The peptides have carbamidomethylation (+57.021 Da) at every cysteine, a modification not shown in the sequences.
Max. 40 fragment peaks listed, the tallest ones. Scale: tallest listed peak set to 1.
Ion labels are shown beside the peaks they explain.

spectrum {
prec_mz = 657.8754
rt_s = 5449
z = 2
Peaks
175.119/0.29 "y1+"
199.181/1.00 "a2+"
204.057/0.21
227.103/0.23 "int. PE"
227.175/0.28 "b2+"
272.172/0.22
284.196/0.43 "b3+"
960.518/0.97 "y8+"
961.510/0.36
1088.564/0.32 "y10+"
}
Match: LLGAPEALEFVR (90%)
Molecular formula: C61H99N15O17 | Precursor mass error: +1.5 ppm | Bonds covered: 4 of 11 | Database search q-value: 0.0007 | Observed mass: 1313.736 Da | Residues the ladder does not order: P5-V11

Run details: The material is from Microbacterium sp. LEw-1055. Conditions of this sample: strain: Viu22. enzyme=trypsin. Spectrometer: Q Exactive HF.